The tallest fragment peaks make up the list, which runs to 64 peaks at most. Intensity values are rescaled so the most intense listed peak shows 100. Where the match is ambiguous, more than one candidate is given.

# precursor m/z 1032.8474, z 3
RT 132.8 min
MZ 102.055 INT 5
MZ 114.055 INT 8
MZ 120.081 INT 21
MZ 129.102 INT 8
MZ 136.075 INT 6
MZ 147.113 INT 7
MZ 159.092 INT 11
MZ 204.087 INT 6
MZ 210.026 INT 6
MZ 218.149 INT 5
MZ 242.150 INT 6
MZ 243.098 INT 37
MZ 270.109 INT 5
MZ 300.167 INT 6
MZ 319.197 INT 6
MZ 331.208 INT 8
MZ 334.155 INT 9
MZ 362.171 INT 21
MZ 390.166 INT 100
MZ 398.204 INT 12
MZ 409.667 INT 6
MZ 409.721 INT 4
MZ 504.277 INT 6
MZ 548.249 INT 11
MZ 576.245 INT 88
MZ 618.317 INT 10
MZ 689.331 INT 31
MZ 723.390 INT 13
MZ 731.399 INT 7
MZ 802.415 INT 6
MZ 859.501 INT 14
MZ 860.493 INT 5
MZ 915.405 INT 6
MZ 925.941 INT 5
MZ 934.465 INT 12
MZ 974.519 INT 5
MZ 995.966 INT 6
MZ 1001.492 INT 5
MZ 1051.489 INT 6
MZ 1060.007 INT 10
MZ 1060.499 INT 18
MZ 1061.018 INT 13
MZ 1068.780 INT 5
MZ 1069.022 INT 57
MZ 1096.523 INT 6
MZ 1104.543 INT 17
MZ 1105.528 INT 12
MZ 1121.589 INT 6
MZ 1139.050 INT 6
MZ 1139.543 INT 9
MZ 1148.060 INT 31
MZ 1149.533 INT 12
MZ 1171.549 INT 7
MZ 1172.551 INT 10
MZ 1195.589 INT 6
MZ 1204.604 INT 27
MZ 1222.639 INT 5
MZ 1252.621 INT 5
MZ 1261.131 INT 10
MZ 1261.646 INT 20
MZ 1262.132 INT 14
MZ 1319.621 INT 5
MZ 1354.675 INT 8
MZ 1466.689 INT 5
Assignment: (ac)-AEFWLISAPGDKTC(cam)QQTFDKLNNATAK (prob. 0.90)
Molecular formula: C137H210N36O44S
Precursor error: +5.9 ppm
Cleavages seen: 19 of 26
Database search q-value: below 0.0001
Stretches of unproven order: P9-D11, K12-Q16, N23-A24
Fragment ions:
147.11: y1
218.15: y2
319.20: y3
504.28: y5
618.32: y6
731.40: y7
859.50: y8
974.52: y9
1121.59: y10
1222.64: y11
934.47: y16^2
1069.02: y19^2
1104.54: y20^2
1148.06: y21^2
1204.60: y22^2
1261.13: y23^2
114.06: b1
243.10: b2
390.17: b3
576.25: b4
689.33: b5
802.42: b6
129.10: y1-H2O
925.94: y16-NH3^2
1060.01: y19-H2O^2
1060.50: y19-NH3^2
1139.05: y21-H2O^2
1139.54: y21-NH3^2
1195.59: y22-H2O^2
1252.62: y23-NH3^2
1466.69: b26-H2O^2
362.17: a3
548.25: a4
270.11: PGD internal
334.16: FW internal
398.20: PGDK internal
102.06: E immonium
120.08: F immonium
159.09: W immonium

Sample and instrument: Sample source (organism): Dreissena rostriformis bugensis. Sample details: material: digestive gland. Enzymatic digestion was performed using trypsin. Mass spectrometer: Q Exactive HF-X.